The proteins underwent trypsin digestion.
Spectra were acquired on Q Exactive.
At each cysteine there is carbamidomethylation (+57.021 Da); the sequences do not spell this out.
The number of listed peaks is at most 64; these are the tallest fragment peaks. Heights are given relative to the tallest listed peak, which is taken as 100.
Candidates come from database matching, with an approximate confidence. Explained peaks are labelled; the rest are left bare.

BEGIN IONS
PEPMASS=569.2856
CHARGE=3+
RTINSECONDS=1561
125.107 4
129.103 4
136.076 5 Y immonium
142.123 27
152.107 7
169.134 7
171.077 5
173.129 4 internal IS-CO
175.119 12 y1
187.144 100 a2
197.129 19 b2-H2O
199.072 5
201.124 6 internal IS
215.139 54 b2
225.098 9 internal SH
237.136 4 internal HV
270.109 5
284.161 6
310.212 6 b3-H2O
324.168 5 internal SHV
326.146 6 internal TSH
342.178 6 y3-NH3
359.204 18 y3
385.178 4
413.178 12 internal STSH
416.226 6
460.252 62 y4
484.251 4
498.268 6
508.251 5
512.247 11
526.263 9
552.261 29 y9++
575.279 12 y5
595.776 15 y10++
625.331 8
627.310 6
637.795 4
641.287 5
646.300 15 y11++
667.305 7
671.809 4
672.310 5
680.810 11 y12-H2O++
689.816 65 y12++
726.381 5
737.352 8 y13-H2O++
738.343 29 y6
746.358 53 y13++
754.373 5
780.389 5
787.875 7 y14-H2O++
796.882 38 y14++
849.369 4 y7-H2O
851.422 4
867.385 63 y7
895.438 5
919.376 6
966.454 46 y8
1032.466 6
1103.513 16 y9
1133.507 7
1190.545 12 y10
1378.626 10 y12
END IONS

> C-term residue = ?
Arginine, written R.

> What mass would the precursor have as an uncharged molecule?
1704.835 Da, which is the difference m/z − 1.00728 multiplied by 3.

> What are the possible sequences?
ITISTSHVEYDTPSR
P(correct): 0.99

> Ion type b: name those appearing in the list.
b2.

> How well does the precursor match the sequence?
From the calculated m/z, 569.2846, an error of +1.8 ppm follows.

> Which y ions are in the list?
y1, y3, y4, y5, y6, y7, y8, y9, y10, y11, y12, y13 and y14.